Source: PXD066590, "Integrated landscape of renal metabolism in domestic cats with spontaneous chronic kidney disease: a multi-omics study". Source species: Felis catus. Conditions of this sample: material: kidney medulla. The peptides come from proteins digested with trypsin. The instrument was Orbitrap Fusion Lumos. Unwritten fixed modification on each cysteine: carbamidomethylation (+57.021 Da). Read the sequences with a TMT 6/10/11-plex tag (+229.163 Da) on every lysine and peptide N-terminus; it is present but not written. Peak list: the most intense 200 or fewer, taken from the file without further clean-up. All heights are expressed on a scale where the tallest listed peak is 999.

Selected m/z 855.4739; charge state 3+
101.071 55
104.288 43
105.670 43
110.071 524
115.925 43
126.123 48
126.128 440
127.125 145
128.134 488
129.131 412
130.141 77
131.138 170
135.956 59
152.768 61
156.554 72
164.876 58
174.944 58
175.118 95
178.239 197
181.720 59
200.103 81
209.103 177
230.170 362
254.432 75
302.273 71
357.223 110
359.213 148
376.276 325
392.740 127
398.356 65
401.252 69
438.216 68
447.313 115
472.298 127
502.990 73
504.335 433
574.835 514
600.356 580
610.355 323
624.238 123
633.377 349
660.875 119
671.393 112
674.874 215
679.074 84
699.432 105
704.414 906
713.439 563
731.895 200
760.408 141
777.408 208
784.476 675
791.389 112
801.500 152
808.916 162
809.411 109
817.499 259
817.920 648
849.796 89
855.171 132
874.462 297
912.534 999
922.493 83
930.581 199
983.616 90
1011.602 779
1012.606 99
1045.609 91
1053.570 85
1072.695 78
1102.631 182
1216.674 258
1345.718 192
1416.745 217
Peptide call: EIGAIAQVHAENGDLIAEGAK
Assignment confidence: very high
Chemical formula: C106[13C]8H188N28[15N]2O36
Theoretical neutral mass: 2563.4012 Da
Precursor mass error: -0.5 ppm
Matched intensity: 84%
Backbone bonds with an ion: 19 of 20
Source protein: Dihydropyrimidinase (DPYS, I4DDA6)
Residues: 184-204
Measured neutral mass: 2563.400 Da
Marked peaks: 101.071: imm. Q | 110.071: imm. H | 126.123: reporter | 126.128: reporter | 127.125: reporter | 128.134: reporter | 129.131: reporter | 130.141: reporter | 131.138: reporter | 200.103: int AQ | 209.103: int HA | 230.170: intact tag | 359.213: b1 | 376.276: y1 | 447.313: y2 | 472.298: b2 | 504.335: y3 | 574.835: b9++ | 600.356: b4 | 610.355: b10++ | 633.377: y4 | 674.874: b11++ | 704.414: y5 | 713.439: b5 | 731.895: b12++ | 760.408: b13++ | 777.408: y13++ | 784.476: b6 | 808.916: b14-H2O++ | 809.411: b14-H2O++ isotope | 817.499: y6 | 817.920: b14++ | 849.796: parent-NH3+++ | 874.462: b15++ | 912.534: b7 | 922.493: b16-NH3++ | 930.581: y7 | 1011.602: b8 | 1012.606: b8 isotope | 1045.609: y8 | 1102.631: y9 | 1216.674: y10 | 1345.718: y11 | 1416.745: y12